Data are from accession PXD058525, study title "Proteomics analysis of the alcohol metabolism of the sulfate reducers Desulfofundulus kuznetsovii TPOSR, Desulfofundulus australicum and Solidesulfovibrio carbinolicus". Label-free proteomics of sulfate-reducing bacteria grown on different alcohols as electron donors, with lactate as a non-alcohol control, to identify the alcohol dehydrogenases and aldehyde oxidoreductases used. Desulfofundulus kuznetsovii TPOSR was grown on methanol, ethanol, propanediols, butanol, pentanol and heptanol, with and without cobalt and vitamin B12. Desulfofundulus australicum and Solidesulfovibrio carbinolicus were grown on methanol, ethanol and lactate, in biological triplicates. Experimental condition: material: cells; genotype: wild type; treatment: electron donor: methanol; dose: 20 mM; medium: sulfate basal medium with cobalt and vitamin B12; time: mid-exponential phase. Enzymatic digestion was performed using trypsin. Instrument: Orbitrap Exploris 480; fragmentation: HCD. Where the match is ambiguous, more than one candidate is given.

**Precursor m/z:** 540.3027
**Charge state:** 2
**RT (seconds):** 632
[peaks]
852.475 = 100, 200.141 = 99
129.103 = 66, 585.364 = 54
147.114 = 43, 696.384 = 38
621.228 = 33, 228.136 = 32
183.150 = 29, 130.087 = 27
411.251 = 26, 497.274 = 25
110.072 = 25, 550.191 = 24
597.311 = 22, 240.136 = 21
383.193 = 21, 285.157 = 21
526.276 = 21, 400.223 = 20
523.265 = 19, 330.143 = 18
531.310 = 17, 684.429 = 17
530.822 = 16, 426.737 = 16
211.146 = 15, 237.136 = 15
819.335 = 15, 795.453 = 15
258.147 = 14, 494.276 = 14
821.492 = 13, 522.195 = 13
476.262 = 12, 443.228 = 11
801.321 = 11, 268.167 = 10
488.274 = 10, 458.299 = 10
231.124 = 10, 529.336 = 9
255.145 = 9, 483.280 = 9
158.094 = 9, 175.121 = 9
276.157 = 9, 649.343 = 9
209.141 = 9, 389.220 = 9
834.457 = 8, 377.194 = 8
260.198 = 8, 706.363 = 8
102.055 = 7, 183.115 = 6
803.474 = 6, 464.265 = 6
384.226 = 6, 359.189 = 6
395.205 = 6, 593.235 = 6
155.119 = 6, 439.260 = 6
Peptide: NIGVVAHGGAGK (prob. 0.99)
Formula: C46H78N16O14 | Calculated mass: 1078.5883 Da | Error: +2.3 ppm | Matched intensity: 46% | Cleavages seen: 8 of 11 | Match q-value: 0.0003 | Precursor neutral mass: 1078.591 Da
Annotation:
- H immonium, 110.072
- y1-H2O, 129.103
- y1-NH3, 130.087
- y1, 147.114
- a2, 200.141
- b2, 228.136
- y3-NH3, 258.147
- b3, 285.157
- b4, 384.226
- y5, 389.220
- y10++, 426.737
- y11++, 483.280
- y6, 526.276
- y7, 597.311
- y8, 696.384
- y9, 795.453
- y10, 852.475
Probably mixed in: EKHVPVIEK [z=2] - y2 276.157, b3 395.205, b4 494.276, y5 585.364, y6 684.429, y7 821.492